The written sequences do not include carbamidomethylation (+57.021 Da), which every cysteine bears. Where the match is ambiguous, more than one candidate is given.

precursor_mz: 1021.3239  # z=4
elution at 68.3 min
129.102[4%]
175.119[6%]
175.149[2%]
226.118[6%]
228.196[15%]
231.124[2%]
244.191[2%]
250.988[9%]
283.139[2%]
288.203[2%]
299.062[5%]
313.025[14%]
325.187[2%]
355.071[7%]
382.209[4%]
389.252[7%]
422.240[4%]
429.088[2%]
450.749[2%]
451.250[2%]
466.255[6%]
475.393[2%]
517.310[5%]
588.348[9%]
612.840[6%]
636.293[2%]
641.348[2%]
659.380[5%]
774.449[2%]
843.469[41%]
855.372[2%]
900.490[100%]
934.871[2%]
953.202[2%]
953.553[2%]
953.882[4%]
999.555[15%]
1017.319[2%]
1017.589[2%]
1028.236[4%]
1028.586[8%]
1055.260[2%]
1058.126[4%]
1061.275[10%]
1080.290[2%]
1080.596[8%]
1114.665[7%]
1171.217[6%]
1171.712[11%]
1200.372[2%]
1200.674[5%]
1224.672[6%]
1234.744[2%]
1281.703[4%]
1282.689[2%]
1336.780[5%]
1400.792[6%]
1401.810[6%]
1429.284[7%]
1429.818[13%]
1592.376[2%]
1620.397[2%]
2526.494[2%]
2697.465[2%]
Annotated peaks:
y1+ 175.119
int PQ 226.118
int GPQ 283.139
y2+ 288.203
int PQV 325.187
b7-H2O++ 382.209
y3+ 389.252
y8++ 422.240
y9++ 450.749
y9++ isotope 451.250
b4-H2O+ 466.255
y4+ 517.310
y5+ 588.348
y12++ 612.840
y13++ 641.348
y6+ 659.380
y8+ 843.469
y9+ 900.490
b27+++ 953.202
y10+ 999.555
b29+++ 1028.236
b19++ 1058.126
b30+++ 1061.275
b31+++ 1080.290
b20++ 1114.665
b21++ 1171.217
b21++ isotope 1171.712
y12+ 1224.672
b23-NH3++ 1234.744
y13+ 1281.703
b26++ 1400.792
b27++ 1429.284
b13-H2O+ 1429.818
Top hit: AFKHPSIRNPVSLVVTRLVILGSGEEGPQVGPSAAQTLR isolated at M+1
Conf.: 0.90
Also possible: none in contention
Mods: none
Elemental formula: C181H302N54O53
Share of listed intensity explained: 71%
Bonds covered: 14 of 38
From protein: A disintegrin and metalloproteinase with thrombospondin motifs 4 (ADAMTS4, O75173)
Taxon: Homo sapiens
Observed mass: 4081.266 Da (M+1 peak)

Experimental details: Species sampled: Homo sapiens. Digestion enzyme: trypsin. These are HCD spectra.